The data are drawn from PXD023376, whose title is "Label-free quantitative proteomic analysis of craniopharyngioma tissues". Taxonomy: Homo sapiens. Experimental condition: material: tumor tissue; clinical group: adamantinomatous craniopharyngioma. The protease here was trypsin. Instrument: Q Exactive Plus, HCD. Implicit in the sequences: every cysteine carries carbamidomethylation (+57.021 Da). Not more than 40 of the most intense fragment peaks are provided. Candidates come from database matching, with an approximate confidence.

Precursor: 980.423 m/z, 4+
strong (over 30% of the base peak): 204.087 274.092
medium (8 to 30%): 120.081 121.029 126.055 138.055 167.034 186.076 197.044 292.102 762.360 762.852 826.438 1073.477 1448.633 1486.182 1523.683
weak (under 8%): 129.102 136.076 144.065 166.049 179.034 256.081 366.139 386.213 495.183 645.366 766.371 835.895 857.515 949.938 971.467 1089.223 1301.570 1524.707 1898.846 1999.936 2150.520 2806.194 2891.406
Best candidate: not identified